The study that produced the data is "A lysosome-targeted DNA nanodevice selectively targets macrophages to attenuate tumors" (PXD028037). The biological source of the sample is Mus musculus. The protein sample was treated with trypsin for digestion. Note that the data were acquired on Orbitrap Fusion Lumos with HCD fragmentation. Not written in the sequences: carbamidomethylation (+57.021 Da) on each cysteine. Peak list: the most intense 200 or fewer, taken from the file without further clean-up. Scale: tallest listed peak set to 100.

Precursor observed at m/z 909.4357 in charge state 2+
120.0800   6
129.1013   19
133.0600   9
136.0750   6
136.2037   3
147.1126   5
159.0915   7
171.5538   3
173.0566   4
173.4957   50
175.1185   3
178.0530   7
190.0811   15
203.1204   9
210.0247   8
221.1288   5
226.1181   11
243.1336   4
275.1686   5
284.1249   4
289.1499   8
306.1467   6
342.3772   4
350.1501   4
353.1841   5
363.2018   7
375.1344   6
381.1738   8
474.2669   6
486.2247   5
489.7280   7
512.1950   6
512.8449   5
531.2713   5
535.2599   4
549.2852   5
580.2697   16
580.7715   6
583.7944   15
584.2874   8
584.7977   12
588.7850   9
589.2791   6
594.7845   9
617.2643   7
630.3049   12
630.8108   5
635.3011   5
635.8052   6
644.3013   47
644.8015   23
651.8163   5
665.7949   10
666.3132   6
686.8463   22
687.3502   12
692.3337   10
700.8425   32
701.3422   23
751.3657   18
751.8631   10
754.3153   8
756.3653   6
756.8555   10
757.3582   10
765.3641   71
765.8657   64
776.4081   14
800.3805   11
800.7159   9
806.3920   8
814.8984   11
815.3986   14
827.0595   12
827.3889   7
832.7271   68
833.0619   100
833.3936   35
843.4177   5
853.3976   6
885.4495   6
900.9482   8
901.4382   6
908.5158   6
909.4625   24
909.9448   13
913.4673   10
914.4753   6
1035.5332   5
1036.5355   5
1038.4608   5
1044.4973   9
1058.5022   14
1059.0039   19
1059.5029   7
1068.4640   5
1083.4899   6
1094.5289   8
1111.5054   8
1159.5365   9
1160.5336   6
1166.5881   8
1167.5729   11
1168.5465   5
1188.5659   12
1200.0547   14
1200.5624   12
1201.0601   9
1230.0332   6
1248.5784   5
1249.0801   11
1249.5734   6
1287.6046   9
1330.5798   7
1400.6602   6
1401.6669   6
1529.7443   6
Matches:
1. KAYWQVHMDQLEVGN [0.99]
Modified residues: none
Calculated monoisotopic mass: 1816.8567 Da
Error: +0.1 ppm
Cleavages seen: 11 of 14
Stretches of unproven order: K1-Y3, Q5-V6
Assigned peaks:
133.0600 y1
136.0750 imm(Y)
159.0915 imm(W)
173.0566 y2-NH3
190.0811 y2
289.1499 y3
363.2018 b3
375.1344 int(MDQ)
512.1950 int(HMDQ)
531.2713 y5
549.2852 b4
580.2697 b9++
580.7715 b9++ isotope
635.3011 y11++
635.8052 y11++ isotope
644.3013 b10++
644.8015 b10++ isotope
692.3337 b11-NH3++
700.8425 b11++
701.3422 b11++ isotope
756.3653 y7-H2O
756.8555 b12-NH3++
757.3582 b12-NH3++ isotope
765.3641 b12++
765.8657 b12++ isotope
776.4081 b6
806.3920 b13-NH3++
814.8984 b13++
815.3986 b13++ isotope
843.4177 b14++
913.4673 b7
914.4753 b7 isotope
1044.4973 b8
1159.5365 b9
1160.5336 b9 isotope
1287.6046 b10
1400.6602 b11
1401.6669 b11 isotope
1529.7443 b12